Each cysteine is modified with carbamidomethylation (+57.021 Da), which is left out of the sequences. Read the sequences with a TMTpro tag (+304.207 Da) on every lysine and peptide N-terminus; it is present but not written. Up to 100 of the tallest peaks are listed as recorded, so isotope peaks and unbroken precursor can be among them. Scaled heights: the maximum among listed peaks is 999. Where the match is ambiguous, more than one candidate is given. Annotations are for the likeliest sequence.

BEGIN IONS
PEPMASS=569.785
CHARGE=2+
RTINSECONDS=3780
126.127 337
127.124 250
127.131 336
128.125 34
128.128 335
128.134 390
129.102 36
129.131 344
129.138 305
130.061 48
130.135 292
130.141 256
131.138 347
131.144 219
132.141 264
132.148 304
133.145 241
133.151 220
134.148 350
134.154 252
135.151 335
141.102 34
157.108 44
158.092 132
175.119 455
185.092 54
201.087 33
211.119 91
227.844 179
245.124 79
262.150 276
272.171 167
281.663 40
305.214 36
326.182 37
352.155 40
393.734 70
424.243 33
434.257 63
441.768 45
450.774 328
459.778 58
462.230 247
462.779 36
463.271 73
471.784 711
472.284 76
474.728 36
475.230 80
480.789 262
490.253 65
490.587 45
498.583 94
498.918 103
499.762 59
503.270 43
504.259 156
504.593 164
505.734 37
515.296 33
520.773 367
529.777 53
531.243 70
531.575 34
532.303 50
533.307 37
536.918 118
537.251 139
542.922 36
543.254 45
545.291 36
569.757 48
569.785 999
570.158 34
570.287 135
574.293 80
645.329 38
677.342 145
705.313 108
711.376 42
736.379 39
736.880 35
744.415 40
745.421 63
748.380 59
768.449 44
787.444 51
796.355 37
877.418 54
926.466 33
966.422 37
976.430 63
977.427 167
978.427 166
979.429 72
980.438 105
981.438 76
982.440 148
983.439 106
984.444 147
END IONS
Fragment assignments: 569.79 -> prec^2+, 175.12 -> y1, 128.13 -> reporter ion, 134.15 -> reporter ion, 131.14 -> reporter ion, 129.13 -> reporter ion, 126.13 -> reporter ion, 127.13 -> reporter ion, 128.13 -> reporter ion, 135.15 -> reporter ion, 129.14 -> reporter ion, 132.15 -> reporter ion, 130.14 -> reporter ion, 262.15 -> y2, 132.14 -> reporter ion, 130.14 -> reporter ion, 134.15 -> reporter ion, 127.12 -> reporter ion, 462.23 -> y4, 133.15 -> reporter ion, 133.15 -> reporter ion, 131.14 -> reporter ion, 677.34 -> b4, 570.29 -> prec^2+ isotope, 158.09 -> y1-17, 705.31 -> y7, 245.12 -> y2-17, 434.26 -> b1, 748.38 -> b5, 877.42 -> b6, 157.11 -> y1-18, 305.21 -> whole tag, 128.13 -> reporter ion
Likeliest peptide: EAGDAESR [very strong, 98%]
Mods: only the fixed ones
Theoretical neutral mass: 1137.5587 Da
Bonds covered: 5 of 7
Neutral mass: 1137.555 Da
Order not fixed by the main ion series: A2-D4

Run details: Sample origin: Homo sapiens. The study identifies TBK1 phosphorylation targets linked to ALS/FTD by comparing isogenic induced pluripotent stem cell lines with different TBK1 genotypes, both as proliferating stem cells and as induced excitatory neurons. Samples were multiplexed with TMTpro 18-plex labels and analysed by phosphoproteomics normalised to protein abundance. Conditions of this sample: method: TMTpro 18-plex, Orbitrap HCD MS2. Digestion enzyme: trypsin. Dissociation method: HCD.